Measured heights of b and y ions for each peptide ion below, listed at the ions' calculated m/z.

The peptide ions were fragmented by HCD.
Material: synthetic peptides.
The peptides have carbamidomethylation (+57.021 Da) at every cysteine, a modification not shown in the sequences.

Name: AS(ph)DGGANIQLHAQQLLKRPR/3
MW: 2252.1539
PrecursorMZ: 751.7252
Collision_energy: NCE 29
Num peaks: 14
175.119 5 y1
278.688 2 y4^2
455.801 3 y7^2
519.830 3 y8^2
555.349 11 y9^2
623.878 38 y10^2
680.420 38 y11^2
744.450 100 y12^2
800.992 46 y13^2
858.013 82 y14^2
893.532 24 y15^2
922.042 25 y16^2
950.553 47 y17^2
1008.066 10 y18^2

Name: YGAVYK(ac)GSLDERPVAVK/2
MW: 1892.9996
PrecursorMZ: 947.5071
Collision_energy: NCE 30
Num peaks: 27
147.113 16 y1
221.092 34 b2
246.181 10 y2
292.129 100 b3
317.218 16 y3
391.198 52 b4
513.340 15 y5
554.261 14 b5
669.441 15 y6
670.880 16 y12^2
724.366 16 b6
752.412 32 y13^2
781.388 5 b7
798.483 57 y7
801.946 16 y14^2
824.920 7 b15^2
837.465 12 y15^2
865.975 11 y16^2
874.454 5 b16^2
913.510 17 y8
1026.594 12 y9
1113.626 19 y10
1170.648 100 y11
1340.753 44 y12
1381.675 5 b12
1503.817 39 y13
1747.901 2 b16

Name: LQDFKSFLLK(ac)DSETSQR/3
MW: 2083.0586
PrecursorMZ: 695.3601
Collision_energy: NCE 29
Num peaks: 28
175.119 7 y1
242.150 23 b2
303.178 4 y2
357.177 8 b3
390.210 13 y3
490.266 4 b8^2
491.257 25 y4
496.736 19 y8^2
504.245 3 b4
553.278 10 y9^2
609.820 1 y10^2
620.300 15 y5
632.340 3 b5
707.332 51 y6
719.372 1 b6
790.918 9 y13^2
822.359 100 y7
864.452 15 y14^2
866.441 10 b7
921.965 46 y15^2
979.525 26 b8
985.995 6 y16^2
992.464 51 y8
1092.609 18 b9
1105.548 19 y9
1218.632 6 y10
1365.701 3 y11
1452.733 8 y12

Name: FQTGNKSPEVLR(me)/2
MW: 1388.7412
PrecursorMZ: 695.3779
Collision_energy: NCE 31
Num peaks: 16
189.135 28 y1
276.134 54 b2
302.219 6 y2
377.182 13 b3
401.287 9 y3
507.291 6 y9^2
548.246 5 b5
557.814 77 y10^2
621.844 18 y11^2
627.382 68 y5
714.414 95 y6
763.373 15 b7
842.509 30 y7
956.552 20 y8
1013.574 43 y9
1114.621 100 y10

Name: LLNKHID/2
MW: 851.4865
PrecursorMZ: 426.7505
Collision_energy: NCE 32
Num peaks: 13
134.045 9 y1
227.175 22 b2
247.129 18 y2
303.690 8 b5^2
313.666 8 y5^2
341.218 6 b3
370.208 26 y6^2
384.188 100 y3
469.313 6 b4
512.283 21 y4
606.372 40 b5
626.326 73 y5
739.410 50 y6